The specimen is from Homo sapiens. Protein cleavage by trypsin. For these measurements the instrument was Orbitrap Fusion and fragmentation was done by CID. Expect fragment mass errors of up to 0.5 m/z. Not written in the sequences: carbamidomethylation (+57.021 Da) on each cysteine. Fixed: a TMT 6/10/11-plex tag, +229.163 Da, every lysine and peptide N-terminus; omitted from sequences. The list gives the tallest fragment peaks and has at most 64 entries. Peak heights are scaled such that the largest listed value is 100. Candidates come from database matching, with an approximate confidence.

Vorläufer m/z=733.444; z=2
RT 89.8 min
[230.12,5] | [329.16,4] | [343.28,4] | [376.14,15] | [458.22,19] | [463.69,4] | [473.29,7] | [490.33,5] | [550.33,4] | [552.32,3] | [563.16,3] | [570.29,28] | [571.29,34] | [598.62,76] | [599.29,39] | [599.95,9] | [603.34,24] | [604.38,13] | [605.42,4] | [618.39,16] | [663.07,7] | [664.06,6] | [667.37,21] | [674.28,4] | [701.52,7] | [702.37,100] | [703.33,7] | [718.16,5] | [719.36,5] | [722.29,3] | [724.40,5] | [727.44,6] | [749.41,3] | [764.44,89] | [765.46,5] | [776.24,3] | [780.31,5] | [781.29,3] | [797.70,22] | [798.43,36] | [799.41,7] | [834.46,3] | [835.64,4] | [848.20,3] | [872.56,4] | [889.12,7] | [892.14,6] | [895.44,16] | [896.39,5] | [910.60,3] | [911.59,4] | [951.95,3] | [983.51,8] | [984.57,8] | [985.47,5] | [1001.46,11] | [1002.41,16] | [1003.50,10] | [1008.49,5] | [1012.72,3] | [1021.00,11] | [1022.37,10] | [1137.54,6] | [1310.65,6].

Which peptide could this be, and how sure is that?
VEIMPPPPK
P(correct): 0.99

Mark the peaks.
329.16 b1, 376.14 y1, 458.22 b2, 473.29 y2, 552.32 y3-18, 570.29 y3, 571.29 b3, 667.37 y4, 702.37 b4, 703.33 b4+i, 724.40 precursor-18(2+), 764.44 y5, 765.46 y5+i, 799.41 b5, 895.44 y6, 1008.49 y7, 1137.54 y8

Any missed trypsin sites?
None.

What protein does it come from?
Lipoamide acyltransferase component of branched-chain alpha-keto acid dehydrogenase complex, mitochondrial (DBT, P11182), residues 223 to 231.

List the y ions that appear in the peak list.
y1, y2, y3, y4, y5, y6, y7 and y8.

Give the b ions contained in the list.
b1, b2, b3, b4 and b5.